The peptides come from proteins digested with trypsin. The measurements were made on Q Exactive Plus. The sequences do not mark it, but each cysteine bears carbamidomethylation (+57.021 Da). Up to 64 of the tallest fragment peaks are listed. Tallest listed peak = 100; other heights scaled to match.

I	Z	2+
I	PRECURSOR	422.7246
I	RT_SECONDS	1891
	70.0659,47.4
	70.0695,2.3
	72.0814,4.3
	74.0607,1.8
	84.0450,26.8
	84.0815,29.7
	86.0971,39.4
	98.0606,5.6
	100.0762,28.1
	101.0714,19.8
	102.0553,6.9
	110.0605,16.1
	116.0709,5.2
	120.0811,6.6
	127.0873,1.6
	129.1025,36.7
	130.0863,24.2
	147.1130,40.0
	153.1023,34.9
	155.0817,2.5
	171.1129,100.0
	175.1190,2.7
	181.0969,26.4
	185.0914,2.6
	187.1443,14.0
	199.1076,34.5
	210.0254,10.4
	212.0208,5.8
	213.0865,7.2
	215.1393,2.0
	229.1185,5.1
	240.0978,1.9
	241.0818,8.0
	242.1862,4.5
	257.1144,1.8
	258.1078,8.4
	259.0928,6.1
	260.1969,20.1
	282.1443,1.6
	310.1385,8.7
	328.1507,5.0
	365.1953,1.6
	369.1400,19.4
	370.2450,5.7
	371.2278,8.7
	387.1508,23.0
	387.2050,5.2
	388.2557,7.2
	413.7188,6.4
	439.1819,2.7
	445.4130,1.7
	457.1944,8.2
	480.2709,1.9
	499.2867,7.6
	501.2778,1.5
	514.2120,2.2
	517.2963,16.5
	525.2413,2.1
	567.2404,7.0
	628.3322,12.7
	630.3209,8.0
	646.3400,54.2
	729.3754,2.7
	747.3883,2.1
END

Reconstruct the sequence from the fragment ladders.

The precursor m/z of 422.7246 at charge 2+ translates to a neutral mass of 843.435 Da.

Start at 19.018 (water plus a proton) and follow the y series from the C-terminus:
y1 147.1130: +128.0952 = K
y2 260.1969: +113.0839 = L/I
y? 388.2557: +128.0588 = a gap consistent with Q, or A + G
The gap from the last y ion to the whole peptide (MH+) is 456.19, which corresponds to residues left unassigned

Reading the b ions from the N-terminus, with a proton (1.007) as the start:
b2 259.0928: +258.0855 = possibly E + E
b4 457.1944: +198.1016 = a gap consistent with P + T
b5 514.2120: +57.0176 = G
Step from the last b ion to MH+ less water: 312.22 = possibly R + R

Between the cleavages of b 514.2120 and y 260.1969, by the precursor mass: 71.04 = A

Partial sequence: [gap 258.0855][gap 198.1016]GALK. I and L are not distinguished.

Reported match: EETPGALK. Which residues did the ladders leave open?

258.0855 Da is EE, whose residues add up to 258.085.
198.1016 Da is TP, whose residues add up to 198.100.
Total: 843.434 Da calculated, 843.435 Da from the precursor.

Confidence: 95%
Peak assignments: 70.0659 (P immonium), 147.1130 (y1), 86.0971 (L/I immonium), 129.1025 (y1-18), 84.0815 (K-17 immonium), 84.0450 (E-18 immonium), 130.0863 (y1-17), 260.1969 (y2), 371.2278 (y4-17), 310.1385 (int(ETP-18)), 457.1944 (b4), 241.0818 (b2-18), 388.2557 (y4), 567.2404 (b6-18), 102.0553 (a1), 413.7188 (parent-18^2), 259.0928 (b2), 370.2450 (y4-18), 328.1507 (int(ETP)), 242.1862 (y2-18), 439.1819 (b4-18), 514.2120 (b5), 74.0607 (T immonium)